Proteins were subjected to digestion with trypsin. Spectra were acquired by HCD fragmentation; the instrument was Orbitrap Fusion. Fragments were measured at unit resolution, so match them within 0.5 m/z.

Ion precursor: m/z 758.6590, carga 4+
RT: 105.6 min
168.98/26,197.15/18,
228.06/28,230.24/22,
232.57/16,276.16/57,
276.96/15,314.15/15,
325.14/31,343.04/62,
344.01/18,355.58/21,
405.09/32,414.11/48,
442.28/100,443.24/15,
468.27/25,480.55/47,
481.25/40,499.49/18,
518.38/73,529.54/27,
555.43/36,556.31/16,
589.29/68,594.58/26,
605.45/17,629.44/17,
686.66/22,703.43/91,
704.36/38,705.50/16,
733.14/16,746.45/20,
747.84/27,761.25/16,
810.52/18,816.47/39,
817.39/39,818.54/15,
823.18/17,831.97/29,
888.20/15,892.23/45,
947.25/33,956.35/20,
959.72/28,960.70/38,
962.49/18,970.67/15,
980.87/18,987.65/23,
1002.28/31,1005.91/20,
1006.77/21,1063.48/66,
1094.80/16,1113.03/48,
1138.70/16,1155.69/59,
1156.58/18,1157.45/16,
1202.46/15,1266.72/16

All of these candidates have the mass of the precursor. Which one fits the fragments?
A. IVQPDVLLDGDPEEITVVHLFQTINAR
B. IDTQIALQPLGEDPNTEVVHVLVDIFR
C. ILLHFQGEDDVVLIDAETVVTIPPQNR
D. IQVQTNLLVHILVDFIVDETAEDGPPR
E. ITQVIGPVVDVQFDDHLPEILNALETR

Option E: ITQVIGPVVDVQFDDHLPEILNALETR. The number of matched b and y ions is 1 for A, 5 for B, 1 for C, 1 for D and 20 for E.

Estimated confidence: 99%
Assigned peaks:
442.28 → b4
703.43 → y6
518.38 → y4
589.29 → y5
1063.48 → y18 2+
1155.69 → y10
276.16 → y2
1113.03 → y19 2+
892.23 → y15 2+
816.47 → y7
704.36 → y6 iso1
555.43 → b5
405.09 → y3
987.65 → b18 2+
1005.91 → y17 2+
956.35 → y16 2+
1156.58 → y10 iso1
197.15 → b2-H2O
556.31 → b5 iso1
761.25 → y13 2+
1138.70 → y10-NH3
443.24 → b4 iso1